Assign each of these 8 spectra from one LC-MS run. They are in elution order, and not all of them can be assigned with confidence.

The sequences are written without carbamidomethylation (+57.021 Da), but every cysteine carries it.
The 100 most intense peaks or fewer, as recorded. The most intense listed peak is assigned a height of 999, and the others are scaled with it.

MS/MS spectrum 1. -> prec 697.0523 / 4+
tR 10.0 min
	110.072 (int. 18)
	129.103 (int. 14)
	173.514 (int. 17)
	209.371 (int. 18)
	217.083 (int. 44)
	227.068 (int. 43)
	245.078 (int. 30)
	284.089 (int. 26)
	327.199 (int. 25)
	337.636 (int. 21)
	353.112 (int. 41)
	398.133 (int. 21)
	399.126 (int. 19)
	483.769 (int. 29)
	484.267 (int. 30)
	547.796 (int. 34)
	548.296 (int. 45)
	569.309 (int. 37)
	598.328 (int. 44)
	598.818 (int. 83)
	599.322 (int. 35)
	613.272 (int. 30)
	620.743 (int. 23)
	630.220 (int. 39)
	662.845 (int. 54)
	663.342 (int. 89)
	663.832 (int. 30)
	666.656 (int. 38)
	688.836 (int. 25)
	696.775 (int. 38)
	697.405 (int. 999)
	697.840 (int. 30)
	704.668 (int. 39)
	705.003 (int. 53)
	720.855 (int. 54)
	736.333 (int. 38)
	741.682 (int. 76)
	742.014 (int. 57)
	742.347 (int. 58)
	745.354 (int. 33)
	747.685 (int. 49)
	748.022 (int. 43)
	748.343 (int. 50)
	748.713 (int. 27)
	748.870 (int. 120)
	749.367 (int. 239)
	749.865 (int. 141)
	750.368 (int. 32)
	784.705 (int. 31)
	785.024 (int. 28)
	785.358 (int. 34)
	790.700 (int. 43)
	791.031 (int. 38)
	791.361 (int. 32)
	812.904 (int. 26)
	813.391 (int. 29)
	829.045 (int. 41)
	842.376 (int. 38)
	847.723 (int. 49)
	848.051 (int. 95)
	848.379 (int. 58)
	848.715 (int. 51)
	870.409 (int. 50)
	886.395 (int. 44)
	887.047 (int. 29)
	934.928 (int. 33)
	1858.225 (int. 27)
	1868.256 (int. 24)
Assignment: EDGNEEDKENQGDETQ[Deamidated]GQQPPQRR
Reliability: 40%
Also possible: EDGNEEDKENQGDETQGQQ[Deamidated]PPQRR [25%]; EDGNEEDKENQGDETQGQ[Deamidated]QPPQRR [25%]; EDGNEEDKEN[Deamidated]QGDETQGQQPPQRR [5%]
Fragment ions (best match): 749.367 y13^2+ | 749.865 y13^2+ isotope | 848.051 y22^3+ isotope | 663.342 y11^2+ | 598.818 y10^2+ | 848.379 y22^3+ 2nd isotope | 720.855 y12^2+ | 705.003 y18^3+ isotope | 848.715 y22^3+ 3rd isotope | 870.409 y15^2+ | 747.685 y19^3+ | 847.723 y22^3+ | 548.296 y9^2+ | 217.083 a2 | 748.022 y19^3+ isotope | 790.700 y20^3+ | 227.068 b2-18 | 704.668 y18^3+ | 791.031 y20^3+ isotope | 599.322 y10^2+ isotope | 934.928 y16^2+ | 750.368 y13^2+ 2nd isotope | 791.361 y20^3+ 2nd isotope | 245.078 b2 | 484.267 y8^2+ isotope | 813.391 y14^2+ | 483.769 y8^2+ | 284.089 b3-18 | 327.199 y5^2+ | 398.133 b4-18 | 399.126 b4-17

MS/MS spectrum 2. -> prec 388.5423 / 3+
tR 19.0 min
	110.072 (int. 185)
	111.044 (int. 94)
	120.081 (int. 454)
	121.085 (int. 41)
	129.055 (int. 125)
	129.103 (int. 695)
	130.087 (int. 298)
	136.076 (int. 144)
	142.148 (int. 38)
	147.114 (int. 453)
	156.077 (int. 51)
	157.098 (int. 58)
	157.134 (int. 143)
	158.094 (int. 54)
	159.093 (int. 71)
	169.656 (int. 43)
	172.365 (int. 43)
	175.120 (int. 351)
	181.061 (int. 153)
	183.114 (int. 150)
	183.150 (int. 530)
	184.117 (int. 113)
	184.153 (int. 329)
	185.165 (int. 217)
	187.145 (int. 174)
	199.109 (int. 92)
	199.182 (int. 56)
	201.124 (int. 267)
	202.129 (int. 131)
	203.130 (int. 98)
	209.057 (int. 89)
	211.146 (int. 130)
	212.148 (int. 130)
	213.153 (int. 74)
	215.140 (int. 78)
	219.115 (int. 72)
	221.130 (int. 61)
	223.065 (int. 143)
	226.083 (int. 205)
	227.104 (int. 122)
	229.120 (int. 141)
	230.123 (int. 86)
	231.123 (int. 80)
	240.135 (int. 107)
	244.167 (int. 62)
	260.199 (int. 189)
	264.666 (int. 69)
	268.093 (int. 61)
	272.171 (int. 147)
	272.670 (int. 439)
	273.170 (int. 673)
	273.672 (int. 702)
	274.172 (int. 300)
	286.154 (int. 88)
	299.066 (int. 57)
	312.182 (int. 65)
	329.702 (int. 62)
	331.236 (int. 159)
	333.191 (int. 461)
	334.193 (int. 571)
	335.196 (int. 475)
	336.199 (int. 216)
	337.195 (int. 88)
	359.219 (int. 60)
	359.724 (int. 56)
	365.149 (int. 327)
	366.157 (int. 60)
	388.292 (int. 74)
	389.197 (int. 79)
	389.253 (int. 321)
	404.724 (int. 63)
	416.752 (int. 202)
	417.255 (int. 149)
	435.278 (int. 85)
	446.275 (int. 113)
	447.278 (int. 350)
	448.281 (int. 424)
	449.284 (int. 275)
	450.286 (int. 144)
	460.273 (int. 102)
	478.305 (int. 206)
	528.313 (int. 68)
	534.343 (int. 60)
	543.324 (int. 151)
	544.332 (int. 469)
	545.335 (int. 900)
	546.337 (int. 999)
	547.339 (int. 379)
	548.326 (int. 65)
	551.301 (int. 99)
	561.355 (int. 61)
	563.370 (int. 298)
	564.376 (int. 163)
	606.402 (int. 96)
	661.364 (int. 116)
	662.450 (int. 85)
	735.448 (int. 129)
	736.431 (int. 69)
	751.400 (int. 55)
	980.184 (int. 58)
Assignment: ENSPEKFALK selected as M+1
Reliability: 99%
Fragment ions: 129.103 y1-18 | 120.081 immonium F | 147.114 y1 | 130.087 y1-17 | 478.305 y4 | 226.083 b2-18 | 416.752 y7^2+ | 260.199 y2 | 331.236 y3 | 417.255 y7^2+ isotope | 735.448 y6 | 460.273 y8^2+ | 606.402 y5 | 359.219 y6-18^2+ | 359.724 y6-18^2+ isotope | 121.085 immonium F isotope

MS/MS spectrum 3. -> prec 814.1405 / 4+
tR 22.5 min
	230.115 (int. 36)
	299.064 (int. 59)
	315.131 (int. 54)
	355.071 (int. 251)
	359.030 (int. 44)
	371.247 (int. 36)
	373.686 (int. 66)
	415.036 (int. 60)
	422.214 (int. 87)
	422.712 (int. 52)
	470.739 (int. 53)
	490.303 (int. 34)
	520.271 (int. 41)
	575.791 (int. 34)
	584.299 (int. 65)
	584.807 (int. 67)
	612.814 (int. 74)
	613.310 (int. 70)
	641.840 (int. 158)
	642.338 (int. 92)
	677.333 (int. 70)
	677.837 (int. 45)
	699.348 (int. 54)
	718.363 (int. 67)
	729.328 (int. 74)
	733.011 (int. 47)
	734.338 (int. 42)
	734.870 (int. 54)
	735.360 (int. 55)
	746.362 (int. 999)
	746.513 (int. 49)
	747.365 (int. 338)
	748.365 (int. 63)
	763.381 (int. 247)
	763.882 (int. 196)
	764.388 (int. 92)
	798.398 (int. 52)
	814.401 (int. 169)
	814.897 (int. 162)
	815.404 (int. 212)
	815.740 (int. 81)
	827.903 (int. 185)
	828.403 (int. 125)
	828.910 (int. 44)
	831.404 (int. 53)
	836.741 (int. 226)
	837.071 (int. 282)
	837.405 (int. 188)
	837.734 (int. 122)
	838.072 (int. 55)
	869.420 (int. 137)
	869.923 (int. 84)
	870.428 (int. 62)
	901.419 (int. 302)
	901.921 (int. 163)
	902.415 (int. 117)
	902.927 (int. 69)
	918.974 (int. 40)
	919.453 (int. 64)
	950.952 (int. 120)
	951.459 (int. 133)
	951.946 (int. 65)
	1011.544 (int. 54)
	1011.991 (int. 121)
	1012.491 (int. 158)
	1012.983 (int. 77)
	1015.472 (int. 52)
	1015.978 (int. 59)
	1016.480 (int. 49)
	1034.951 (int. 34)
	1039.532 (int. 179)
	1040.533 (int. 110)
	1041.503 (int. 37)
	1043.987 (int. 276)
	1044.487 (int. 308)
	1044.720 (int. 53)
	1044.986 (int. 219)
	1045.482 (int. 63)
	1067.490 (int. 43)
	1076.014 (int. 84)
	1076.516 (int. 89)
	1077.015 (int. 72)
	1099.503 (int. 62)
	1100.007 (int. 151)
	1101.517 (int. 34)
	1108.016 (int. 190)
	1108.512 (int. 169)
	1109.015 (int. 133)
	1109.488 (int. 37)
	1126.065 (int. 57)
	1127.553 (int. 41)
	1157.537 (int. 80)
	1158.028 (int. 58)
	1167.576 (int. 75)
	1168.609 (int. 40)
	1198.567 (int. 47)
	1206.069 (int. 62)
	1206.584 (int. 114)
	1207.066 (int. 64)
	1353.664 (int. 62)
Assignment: RPQYSNPPVQGEVM[Oxidation]EGADNQGAGE[Methyl]QGRPVR
Reliability: 50%
Also possible: RPQYSNPPVQGEVM[Oxidation]EGADNQGAGEQGR[Methyl]PVR [30%]; something else [20%]
Fragment ions (best match): 746.362 b6 | 747.365 b6 isotope | 1044.487 y20^2+ isotope | 901.419 y17^2+ | 837.071 y24^3+ isotope | 1043.987 y20^2+ | 763.381 y15^2+ | 836.741 y24^3+ | 1044.986 y20^2+ 2nd isotope | 763.882 y15^2+ isotope | 1108.016 y21^2+ | 837.405 y24^3+ 2nd isotope | 827.903 y16^2+ | 1039.532 b9 | 1108.512 y21^2+ isotope | 901.921 y17^2+ isotope | 1012.491 y20-64^2+ isotope | 641.840 y12^2+ | 1100.007 y21-17^2+ isotope | 869.420 y17-64^2+ | 1109.015 y21^2+ 2nd isotope | 951.459 y18^2+ isotope | 828.403 y16^2+ isotope | 837.734 y24^3+ 3rd isotope | 1011.991 y20-64^2+ | 950.952 y18^2+ | 902.415 y17^2+ 2nd isotope | 1040.533 b9 isotope | 642.338 y12^2+ isotope | 764.388 y15^2+ 2nd isotope | 1076.516 y21-64^2+ isotope | 422.214 b7^2+ | 869.923 y17-64^2+ isotope | 1076.014 y21-64^2+ | 1157.537 y22^2+ | 1167.576 b10 | 729.328 b6-17 | 612.814 b11^2+ | 1077.015 y21-64^2+ 2nd isotope | 677.333 b12^2+ | 613.310 b11^2+ isotope | 718.363 b13-17^2+ | 584.807 y11^2+ | 373.686 b6^2+ | 584.299 b10^2+ | 1045.482 y20^2+ 3rd isotope | 748.365 b6 2nd isotope | 1353.664 b12 | 1099.503 y21-17^2+ | 870.428 y17-64^2+ 2nd isotope | 1206.069 y23^2+ | 1015.978 y19^2+ isotope | 1158.028 y22^2+ isotope | 699.348 y13^2+ | 734.870 y14^2+ | 1011.544 a9 | 315.131 int QGE | 470.739 b8^2+ | 422.712 b7^2+ isotope | 1015.472 y19^2+ | 1016.480 y19^2+ 2nd isotope | 677.837 b12^2+ isotope | 828.910 y16^2+ 2nd isotope | 520.271 b9^2+ | 1168.609 y11 | 371.247 y3 | 1034.951 b19-17^2+ | 575.791 b10-17^2+

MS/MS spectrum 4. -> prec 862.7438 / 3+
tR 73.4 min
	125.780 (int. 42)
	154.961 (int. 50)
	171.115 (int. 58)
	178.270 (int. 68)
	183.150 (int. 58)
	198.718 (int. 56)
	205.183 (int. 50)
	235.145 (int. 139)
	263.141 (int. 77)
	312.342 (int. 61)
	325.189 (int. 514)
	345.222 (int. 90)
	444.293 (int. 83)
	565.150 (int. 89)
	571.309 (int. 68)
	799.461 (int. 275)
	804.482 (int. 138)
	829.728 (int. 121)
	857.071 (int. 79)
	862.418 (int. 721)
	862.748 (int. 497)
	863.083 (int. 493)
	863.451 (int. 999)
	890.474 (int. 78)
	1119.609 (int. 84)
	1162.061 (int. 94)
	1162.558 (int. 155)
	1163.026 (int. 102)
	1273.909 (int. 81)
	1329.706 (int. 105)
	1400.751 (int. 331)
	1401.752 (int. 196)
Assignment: VYEEKREQEDCWENFVVLGR selected as M+1
Reliability: 90%
Fragment ions: 862.418 parent^3+ | 862.748 parent^3+ isotope | 863.083 parent^3+ 2nd isotope | 1162.558 y18^2+ isotope | 235.145 a2 | 804.482 y7 | 1162.061 y18^2+ | 345.222 y3 | 1119.609 y9 | 444.293 y4 | 263.141 b2

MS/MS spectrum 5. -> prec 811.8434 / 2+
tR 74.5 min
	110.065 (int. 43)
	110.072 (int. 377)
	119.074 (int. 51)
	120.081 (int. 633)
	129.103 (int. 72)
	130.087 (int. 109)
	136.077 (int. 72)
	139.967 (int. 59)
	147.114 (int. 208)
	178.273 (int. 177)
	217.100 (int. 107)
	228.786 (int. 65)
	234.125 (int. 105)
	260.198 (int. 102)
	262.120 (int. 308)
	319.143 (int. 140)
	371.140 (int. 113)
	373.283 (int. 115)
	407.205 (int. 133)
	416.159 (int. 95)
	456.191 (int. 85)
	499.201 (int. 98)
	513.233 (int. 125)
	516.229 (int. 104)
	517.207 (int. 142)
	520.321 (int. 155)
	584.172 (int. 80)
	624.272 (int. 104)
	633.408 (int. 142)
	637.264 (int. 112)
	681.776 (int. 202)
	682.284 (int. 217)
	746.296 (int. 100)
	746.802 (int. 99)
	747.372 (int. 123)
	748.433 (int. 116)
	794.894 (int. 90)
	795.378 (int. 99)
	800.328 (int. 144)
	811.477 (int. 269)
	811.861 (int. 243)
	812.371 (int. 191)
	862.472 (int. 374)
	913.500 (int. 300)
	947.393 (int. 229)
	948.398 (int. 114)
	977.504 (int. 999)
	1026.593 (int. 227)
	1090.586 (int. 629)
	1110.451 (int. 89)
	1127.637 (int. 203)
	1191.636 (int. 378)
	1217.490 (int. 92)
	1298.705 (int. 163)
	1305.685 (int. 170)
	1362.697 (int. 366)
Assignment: [Formyl]-QLHDDYFYHDEL
Reliability: 70%
Also possible: something else [30%]
Fragment ions: 120.081 immonium F | 110.072 immonium H | 947.393 b7 | 681.776 b10^2+ | 800.328 b6 | 407.205 b3 | 513.233 y4 | 948.398 b7 isotope | 637.264 b5 | 746.296 b11^2+ | 746.802 b11^2+ isotope | 416.159 int YHD | 1110.451 b8 | 136.077 immonium Y

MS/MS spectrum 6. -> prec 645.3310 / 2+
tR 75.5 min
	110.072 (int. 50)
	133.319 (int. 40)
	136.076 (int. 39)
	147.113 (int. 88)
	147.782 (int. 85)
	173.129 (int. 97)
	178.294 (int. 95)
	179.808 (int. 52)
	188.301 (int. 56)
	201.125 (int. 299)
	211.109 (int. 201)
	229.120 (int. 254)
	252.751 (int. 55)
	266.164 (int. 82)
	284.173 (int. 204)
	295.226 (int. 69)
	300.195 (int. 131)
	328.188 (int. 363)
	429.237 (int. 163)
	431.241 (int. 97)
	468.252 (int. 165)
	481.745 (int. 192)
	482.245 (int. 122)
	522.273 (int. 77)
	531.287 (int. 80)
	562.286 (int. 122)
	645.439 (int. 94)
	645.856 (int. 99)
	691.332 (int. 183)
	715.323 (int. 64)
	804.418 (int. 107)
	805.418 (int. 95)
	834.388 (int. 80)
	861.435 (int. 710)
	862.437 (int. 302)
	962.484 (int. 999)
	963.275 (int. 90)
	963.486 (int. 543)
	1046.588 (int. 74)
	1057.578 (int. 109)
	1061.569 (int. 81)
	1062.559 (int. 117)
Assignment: [Formyl]-TVVTGIEMFHK
Reliability: 90%
Fragment ions: 962.484 y8 | 861.435 y7 | 963.486 y8 isotope | 328.188 b3 | 862.437 y7 isotope | 201.125 a2 | 229.120 b2 | 284.173 y2 | 211.109 b2-18 | 481.745 y8^2+ | 691.332 y5 | 468.252 b5-18 | 429.237 b4 | 300.195 a3 | 482.245 y8^2+ isotope | 562.286 y4 | 804.418 y6 | 431.241 y3 | 805.418 y6 isotope | 147.113 y1 | 266.164 y2-18 | 522.273 y9-18^2+ | 110.072 immonium H

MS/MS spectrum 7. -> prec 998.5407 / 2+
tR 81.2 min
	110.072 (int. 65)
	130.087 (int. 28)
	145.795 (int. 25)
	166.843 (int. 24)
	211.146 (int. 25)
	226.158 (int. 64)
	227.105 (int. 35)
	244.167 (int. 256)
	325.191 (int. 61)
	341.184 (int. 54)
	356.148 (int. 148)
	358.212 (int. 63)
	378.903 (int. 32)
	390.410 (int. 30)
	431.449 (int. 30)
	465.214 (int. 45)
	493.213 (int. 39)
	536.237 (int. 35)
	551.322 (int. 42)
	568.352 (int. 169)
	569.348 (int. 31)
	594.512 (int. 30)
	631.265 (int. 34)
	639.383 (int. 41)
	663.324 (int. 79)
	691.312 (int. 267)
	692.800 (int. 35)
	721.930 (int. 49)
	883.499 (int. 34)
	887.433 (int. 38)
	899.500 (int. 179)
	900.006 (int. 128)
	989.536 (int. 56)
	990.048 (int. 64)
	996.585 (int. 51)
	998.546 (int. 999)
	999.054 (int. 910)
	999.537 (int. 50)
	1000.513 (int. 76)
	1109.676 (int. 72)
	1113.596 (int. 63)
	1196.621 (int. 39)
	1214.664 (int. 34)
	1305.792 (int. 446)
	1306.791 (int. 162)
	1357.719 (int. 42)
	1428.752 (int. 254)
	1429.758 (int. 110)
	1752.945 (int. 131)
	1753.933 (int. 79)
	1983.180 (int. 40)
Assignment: [Formyl]-VAPEEHPILLTEAPLNPK
Reliability: 35%
Also possible: something else [65%]
Fragment ions: 998.546 parent^2+ | 999.054 parent^2+ isotope | 1305.792 y12 | 691.312 b6 | 244.167 y2 | 1428.752 b13 | 899.500 y16^2+ | 568.352 y5 | 1306.791 y12 isotope | 356.148 int PEE | 1752.945 b16 | 900.006 y16^2+ isotope | 1429.758 b13 isotope | 110.072 immonium H | 226.158 y2-18 | 358.212 y3 | 325.191 int PLN | 341.184 y3-17 | 721.930 y13^2+ | 1357.719 b12 | 551.322 y5-17 | 639.383 y6 | 493.213 int PEEH | 227.105 int PE | 536.237 b5-18 | 130.087 y1-17 | 211.146 int PI

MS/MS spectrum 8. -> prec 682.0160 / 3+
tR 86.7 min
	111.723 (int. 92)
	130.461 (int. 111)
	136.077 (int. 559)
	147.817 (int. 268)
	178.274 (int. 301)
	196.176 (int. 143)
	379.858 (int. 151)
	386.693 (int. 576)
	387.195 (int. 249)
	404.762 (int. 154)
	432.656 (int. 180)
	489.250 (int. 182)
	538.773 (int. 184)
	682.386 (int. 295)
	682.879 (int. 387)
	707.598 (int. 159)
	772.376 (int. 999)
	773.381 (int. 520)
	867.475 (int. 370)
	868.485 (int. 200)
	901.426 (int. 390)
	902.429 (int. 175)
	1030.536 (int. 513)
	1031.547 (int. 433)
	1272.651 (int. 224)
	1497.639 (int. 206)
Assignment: IFAHLGLDYIEPWERNA
Reliability: 90%
Fragment ions: 772.376 y6 | 386.693 y6^2+ | 136.077 immonium Y | 773.381 y6 isotope | 1030.536 b9 | 1031.547 b9 isotope | 901.426 y7 | 867.475 b8 | 387.195 y6^2+ isotope | 1272.651 b11 | 868.485 b8 isotope | 489.250 y4 | 902.429 y7 isotope

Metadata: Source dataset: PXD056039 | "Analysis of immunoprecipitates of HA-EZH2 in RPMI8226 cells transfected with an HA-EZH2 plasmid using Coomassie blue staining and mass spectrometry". The sample was obtained from Homo sapiens. Experimental condition: strain: RPMI8226; material: myeloma cell line immunoprecipitate; genotype: transfected with HA-EZH2 plasmid; treatment: anti-HA immunoprecipitation (bait HA-EZH2); extract: anti-HA immunoprecipitate, SDS-PAGE gel band, trypsin digest. The digesting enzyme was trypsin. For these measurements the instrument was LTQ Orbitrap and fragmentation was done by HCD.